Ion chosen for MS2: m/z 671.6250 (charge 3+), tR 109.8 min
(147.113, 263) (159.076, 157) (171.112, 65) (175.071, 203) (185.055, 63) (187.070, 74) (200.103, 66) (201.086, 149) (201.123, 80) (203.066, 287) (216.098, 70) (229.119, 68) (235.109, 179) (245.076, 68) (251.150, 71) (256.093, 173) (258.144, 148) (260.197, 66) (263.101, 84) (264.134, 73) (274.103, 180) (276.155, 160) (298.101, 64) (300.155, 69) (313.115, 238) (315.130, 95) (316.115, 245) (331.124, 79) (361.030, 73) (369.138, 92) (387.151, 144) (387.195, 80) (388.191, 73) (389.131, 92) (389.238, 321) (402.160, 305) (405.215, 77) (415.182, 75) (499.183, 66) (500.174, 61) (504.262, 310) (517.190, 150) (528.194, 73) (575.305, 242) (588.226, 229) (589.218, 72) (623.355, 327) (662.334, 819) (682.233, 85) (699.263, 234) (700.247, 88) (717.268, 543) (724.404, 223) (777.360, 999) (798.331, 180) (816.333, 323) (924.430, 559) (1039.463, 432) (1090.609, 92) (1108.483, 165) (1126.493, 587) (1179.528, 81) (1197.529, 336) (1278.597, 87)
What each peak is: {"147.113": "y1", "276.155": "y2", "389.238": "y3", "504.262": "y4", "575.305": "y5", "662.334": "y6", "777.360": "y7", "924.430": "y8", "1039.463": "y9", "1126.493": "y10", "1197.529": "y11", "203.066": "b2", "331.124": "b3", "402.160": "b4", "517.190": "b5", "588.226": "b6", "717.268": "b7", "816.333": "b8", "258.144": "y2-H2O", "1108.483": "y10-H2O", "1179.528": "y11-H2O", "1278.597": "y12-H2O", "185.055": "b2-H2O", "313.115": "b3-H2O", "499.183": "b5-H2O", "699.263": "b7-H2O", "700.247": "b7-NH3", "798.331": "b8-H2O", "175.071": "a2", "159.076": "AS internal", "171.112": "VA internal", "187.070": "AD internal", "200.103": "QA internal", "201.086": "AE internal", "201.123": "EV-CO internal", "216.098": "SQ internal", "229.119": "EV internal", "235.109": "DF-CO internal", "256.093": "ASD-H2O internal", "263.101": "DF internal", "274.103": "ASD internal", "298.101": "DAE-H2O internal", "300.155": "AEV internal", "315.130": "QAD internal", "316.115": "DAE internal", "387.151": "ADAE internal", "389.131": "DSAD internal", "415.182": "DAEV internal"}
Best hit: DSQADAEVASDFDSADLEK
Posterior probability: 99%
PTMs: none; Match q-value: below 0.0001; Protein match: LysM domain-containing protein (B9G79_17925, A0A1Z3NCX2); Residues: 33-51; Organism: Bdellovibrio bacteriovorus; Observed mass: 2011.853 Da; Order not fixed by the main ion series: D1-S2

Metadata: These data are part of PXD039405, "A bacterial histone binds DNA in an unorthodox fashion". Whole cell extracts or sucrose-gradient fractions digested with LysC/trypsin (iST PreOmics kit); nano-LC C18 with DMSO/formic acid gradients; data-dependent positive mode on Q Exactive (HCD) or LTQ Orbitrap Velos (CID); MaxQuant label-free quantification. Sample details: organism: Bdellovibrio bacteriovorus; material: cells; extract: whole cell extract; method: Q Exactive, HCD, 120 min gradient. Enzymatic digestion was performed using trypsin. The fragmentation method was HCD.